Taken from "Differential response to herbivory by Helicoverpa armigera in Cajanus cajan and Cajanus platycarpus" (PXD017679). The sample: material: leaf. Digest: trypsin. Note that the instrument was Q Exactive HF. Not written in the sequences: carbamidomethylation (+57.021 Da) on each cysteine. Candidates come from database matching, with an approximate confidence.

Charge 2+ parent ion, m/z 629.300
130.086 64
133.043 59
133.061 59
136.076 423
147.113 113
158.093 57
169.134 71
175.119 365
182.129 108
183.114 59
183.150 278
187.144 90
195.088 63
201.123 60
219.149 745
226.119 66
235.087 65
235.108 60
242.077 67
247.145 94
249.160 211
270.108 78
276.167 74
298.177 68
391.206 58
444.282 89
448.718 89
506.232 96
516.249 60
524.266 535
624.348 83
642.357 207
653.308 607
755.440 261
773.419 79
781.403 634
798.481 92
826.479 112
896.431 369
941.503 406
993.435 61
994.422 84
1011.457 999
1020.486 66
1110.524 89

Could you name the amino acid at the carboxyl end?
The residue is arginine (R).

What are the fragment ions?
175.119 → y1+ +R
524.266 → y4+ +AMF
653.308 → y5+ +E
781.403 → y6+ +K
391.206 → y6++
896.431 → y7+ +D
448.718 → y7++
1011.457 → y8+ +D
506.232 → y8++
1110.524 → y9+ +V
247.145 → b2+ +FV
158.093 → y1-NH3+
994.422 → y8-NH3+
219.149 → a2+

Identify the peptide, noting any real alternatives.
- FVDDKEAMFR (confidence 99%)

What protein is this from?
Phosphorylated carbohydrates phosphatase TM-1254 (KK1_013342, A0A151TJ16), residues 79 to 88.